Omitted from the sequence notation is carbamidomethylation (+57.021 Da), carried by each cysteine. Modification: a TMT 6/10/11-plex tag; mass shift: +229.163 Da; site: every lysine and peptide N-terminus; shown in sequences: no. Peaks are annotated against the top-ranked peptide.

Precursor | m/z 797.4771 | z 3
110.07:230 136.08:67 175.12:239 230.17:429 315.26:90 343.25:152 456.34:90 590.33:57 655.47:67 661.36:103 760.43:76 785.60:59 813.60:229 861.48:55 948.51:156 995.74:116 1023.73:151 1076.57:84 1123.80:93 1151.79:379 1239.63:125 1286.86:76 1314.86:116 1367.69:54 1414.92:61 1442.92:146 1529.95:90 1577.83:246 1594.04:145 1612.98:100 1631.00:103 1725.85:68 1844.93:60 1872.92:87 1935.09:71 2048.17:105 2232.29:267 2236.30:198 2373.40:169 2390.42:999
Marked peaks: y1 +R 175.12; y6 590.33; y7 +A 661.36; y8 +V 760.43; y9 +T 861.48; y10 +S 948.51; y11 +Q 1076.57; y12 +Y 1239.63; y13 +Q 1367.69; y15 +PL 1577.83; y16 +K 1935.09; y17 +I 2048.17; b1 +I 343.25; b2 +I 456.34; b3 +K 813.60; b5 +PL 1023.73; b6 +Q 1151.79; b7 +Y 1314.86; b8 +Q 1442.92; b9 +S 1529.95; b10 +T 1631.00; b10-H2O 1612.98; a1 315.26; a3 785.60; a5 995.74; a6 1123.80; a7 1286.86; a8 1414.92; parent 2390.42; imm(Y) 136.08; whole tag 230.17
Candidates:
1. IIKPLQYQSTVASGTVAR (almost certain)
PTMs: only the fixed ones
Precursor mass error: -0.2 ppm
Share of listed intensity explained: 79%
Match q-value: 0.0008
Order taken from the database: P4-L5, S13-A17

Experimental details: Taxonomy: Homo sapiens. Conditions of this sample: material: esophageal biopsy; multiplexed: Barrett's esophagus, paired adjacent normal and non-Barrett's control biopsies. Proteins were digested with trypsin. For these measurements the instrument was Q Exactive HF-X. Charge deconvolution was applied to those fragments whose charge was readable.